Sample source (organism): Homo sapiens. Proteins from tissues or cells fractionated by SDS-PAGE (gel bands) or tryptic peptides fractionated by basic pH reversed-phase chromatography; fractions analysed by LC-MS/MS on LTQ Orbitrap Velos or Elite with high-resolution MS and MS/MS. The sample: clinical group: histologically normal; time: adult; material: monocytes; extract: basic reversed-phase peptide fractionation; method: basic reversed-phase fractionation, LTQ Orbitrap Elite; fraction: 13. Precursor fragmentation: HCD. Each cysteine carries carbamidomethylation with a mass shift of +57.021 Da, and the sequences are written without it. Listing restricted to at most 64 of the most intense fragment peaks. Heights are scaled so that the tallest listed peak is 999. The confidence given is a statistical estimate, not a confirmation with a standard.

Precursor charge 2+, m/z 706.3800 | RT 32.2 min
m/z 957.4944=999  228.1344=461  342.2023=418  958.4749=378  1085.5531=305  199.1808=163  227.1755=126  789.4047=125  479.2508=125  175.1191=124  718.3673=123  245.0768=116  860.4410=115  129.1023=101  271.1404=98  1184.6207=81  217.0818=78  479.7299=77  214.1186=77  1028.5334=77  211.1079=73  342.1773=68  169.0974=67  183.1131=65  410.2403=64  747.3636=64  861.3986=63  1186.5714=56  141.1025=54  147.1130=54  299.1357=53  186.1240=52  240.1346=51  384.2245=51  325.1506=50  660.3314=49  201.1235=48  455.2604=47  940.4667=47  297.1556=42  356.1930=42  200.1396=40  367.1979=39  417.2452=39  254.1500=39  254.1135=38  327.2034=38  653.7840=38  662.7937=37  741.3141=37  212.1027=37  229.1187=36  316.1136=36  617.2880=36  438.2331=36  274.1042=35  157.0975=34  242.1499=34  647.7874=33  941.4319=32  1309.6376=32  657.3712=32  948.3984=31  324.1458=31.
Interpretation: LNVGAPAAGMNAAVR (tentative) / INVGAPAAGMNAAVR (tentative)
Mass alone cannot separate the I and L versions.
Neutral mass: 1410.745 Da
Interpreted peaks for the leading candidate: internal VG-CO (129.1023), internal AP-CO (141.1025), internal VG (157.0975), internal AP (169.0974), y1 (175.1191), internal NV-CO (186.1240), a2 (200.1396), b2-NH3 (211.1079), internal NV (214.1186), b2 (228.1344), internal APA (240.1346), internal AAV (242.1499), internal NVG (271.1404), internal GAPA (297.1556), b3 (327.2034), internal NVGA (342.1773), internal NAAV (356.1930), b4-NH3 (367.1979), b4 (384.2245), b5-NH3 (438.2331), b5 (455.2604), y10^2+ (479.2508), y7 (718.3673), y8 (789.4047), y9 (860.4410), y10-NH3 (940.4667), y10 (957.4944), y11 (1028.5334), y12 (1085.5531), y13 (1184.6207)
Probable co-eluting peptide: LLDLPNSGGEAQAK, 2+, precursor 706.87. Ions: y1 (147.1130), b2 (227.1755), b3 (342.2023), y4 (417.2452), y7 (660.3314), y8 (747.3636), y12 (1186.5714)